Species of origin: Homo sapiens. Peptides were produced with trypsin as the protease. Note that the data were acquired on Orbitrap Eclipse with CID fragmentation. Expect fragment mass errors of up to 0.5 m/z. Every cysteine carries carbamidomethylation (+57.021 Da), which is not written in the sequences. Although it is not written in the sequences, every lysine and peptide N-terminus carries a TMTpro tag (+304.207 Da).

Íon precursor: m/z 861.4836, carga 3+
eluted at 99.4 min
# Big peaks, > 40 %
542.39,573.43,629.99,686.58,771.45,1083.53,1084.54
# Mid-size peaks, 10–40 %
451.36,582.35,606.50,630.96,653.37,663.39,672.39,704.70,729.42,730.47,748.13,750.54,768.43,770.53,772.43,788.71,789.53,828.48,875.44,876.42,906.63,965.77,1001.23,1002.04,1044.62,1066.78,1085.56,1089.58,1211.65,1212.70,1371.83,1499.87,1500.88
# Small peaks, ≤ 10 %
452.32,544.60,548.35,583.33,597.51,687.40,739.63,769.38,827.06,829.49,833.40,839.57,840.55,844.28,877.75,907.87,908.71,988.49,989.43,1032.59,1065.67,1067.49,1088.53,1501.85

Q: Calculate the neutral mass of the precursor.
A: With 1.00728 as the proton mass, (m/z − 1.00728) × 3 = 2581.429 Da.

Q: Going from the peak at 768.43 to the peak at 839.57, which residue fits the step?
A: Peak-to-peak difference 71.14; matches alanine (A), residue mass 71.04.

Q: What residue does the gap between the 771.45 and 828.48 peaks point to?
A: Difference 57.03, in line with glycine (G) (residue mass 57.02).

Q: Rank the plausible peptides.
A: GPNVVGPYGLLQPFADAMK
Estimated probability: 99%

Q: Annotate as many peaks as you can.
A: 451.36 is y1; 582.35 is y2; 653.37 is y3; 768.43 is y4; 839.57 is y5; 1083.53 is y7; 542.39 is y7²⁺; 1211.65 is y8; 606.50 is y8²⁺; 748.13 is y11²⁺; 906.63 is y14²⁺; 672.39 is b4; 771.45 is b5; 828.48 is b6; 1088.53 is b8; 573.43 is b9²⁺; 629.99 is b10²⁺; 1371.83 is b11; 686.58 is b11²⁺; 1499.87 is b12; 750.54 is b12²⁺; 965.77 is b16²⁺; 1001.23 is b17²⁺; 1066.78 is b18²⁺; 1065.67 is y7-H2O; 452.32 is y1 isotope; 583.33 is y2 isotope; 769.38 is y4 isotope; 772.43 is b5 isotope; 1084.54 is y7 isotope; 1212.70 is y8 isotope; 1500.88 is b12 isotope

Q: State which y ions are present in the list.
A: y1, y2, y3, y4, y5, y7, y8, y11 and y14.

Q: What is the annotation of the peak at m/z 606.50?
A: m/z 606.50: y8²⁺, the last 8 residues (QPFADAMK), charge 2+.

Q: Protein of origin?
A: NADH-ubiquinone oxidoreductase chain 1 (MT-ND1, P03886), residues 36 to 54.